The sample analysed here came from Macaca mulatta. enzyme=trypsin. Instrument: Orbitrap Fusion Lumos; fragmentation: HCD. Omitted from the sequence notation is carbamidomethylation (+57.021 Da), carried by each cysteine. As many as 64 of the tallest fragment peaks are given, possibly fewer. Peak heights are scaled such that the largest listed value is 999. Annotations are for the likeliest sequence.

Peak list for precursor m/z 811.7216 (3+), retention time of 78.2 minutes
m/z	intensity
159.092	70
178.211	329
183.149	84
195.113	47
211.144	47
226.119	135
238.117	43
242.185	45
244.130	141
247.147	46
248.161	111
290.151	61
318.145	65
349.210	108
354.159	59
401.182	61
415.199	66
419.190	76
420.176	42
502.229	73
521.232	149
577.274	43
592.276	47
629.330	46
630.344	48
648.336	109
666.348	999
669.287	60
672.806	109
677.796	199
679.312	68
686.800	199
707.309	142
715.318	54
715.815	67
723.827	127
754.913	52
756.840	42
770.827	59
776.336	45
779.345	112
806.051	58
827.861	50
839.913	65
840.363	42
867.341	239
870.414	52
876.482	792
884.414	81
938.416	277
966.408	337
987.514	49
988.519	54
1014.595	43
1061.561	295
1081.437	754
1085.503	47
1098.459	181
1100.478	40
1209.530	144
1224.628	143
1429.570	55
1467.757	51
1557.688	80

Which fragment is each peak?
| m/z | ion |
|---|---|
| 248.161 | y2 +TK |
| 349.210 | y3 +T |
| 666.348 | y6 +PGY |
| 876.482 | y8 +PL |
| 1061.561 | y10 +GQ |
| 1224.628 | y11 +Y |
| 1467.757 | y13 +DK |
| 521.232 | b4 |
| 707.309 | b5 +W |
| 354.159 | b5++ |
| 867.341 | b6 +C |
| 966.408 | b7 +V |
| 1081.437 | b8 +D |
| 1209.530 | b9 +K |
| 686.800 | b10++ +Y |
| 715.318 | b11++ +G |
| 1557.688 | b12 +Q |
| 779.345 | b12++ |
| 827.861 | b13++ +P |
| 884.414 | b14++ +L |
| 648.336 | y6-H2O |
| 987.514 | y9-NH3 |
| 677.796 | b10-H2O++ |
| 770.827 | b12-NH3++ |
| 679.312 | a5 |
| 938.416 | a7 |
| 806.051 | parent-NH3+++ |
| 183.149 | int PL-CO |
| 211.144 | int PL |
| 226.119 | int QP |
| 244.130 | int DK |
| 318.145 | int PGY |
| 629.330 | int PLPGYT |
| 159.092 | imm W |
| 715.815 | b11++ isotope |
| 988.519 | y9-NH3 isotope |

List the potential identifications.
RGFCWCVDKYGQPLPGYTTK, 0.99

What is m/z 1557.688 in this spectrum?
The m/z 1557.688 peak is b12, meaning the first 12 residues (RGFCWCVDKYGQ), charge 1+.